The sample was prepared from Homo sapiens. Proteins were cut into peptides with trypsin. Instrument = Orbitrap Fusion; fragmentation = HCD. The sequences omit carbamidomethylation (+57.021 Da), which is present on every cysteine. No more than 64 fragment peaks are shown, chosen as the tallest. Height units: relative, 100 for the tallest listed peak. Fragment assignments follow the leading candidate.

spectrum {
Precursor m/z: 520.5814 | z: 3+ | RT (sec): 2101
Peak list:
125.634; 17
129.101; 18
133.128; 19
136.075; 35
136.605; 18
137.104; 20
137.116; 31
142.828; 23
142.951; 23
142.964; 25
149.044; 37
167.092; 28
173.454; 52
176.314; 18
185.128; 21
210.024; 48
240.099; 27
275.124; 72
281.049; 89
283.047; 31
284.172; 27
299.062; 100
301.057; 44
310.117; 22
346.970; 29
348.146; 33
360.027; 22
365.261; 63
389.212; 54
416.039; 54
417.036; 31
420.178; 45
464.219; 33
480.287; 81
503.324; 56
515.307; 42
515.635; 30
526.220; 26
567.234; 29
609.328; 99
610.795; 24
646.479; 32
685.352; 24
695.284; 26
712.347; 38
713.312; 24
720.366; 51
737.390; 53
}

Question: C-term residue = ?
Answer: Arginine (R)

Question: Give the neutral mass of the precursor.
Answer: 1558.722 Da, from (m/z − 1.00728) × 3.

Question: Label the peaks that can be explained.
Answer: 365.26 (y3), 480.29 (y4), 609.33 (y5), 737.39 (y6), 275.12 (b2), 567.23 (b4), 695.28 (b5), 348.15 (b5^2), 720.37 (y6-17), 420.18 (b3-18), 136.08 (imm. Y)

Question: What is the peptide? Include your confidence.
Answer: HHYEQQQEDLAR(+6)
Match probability: 0.99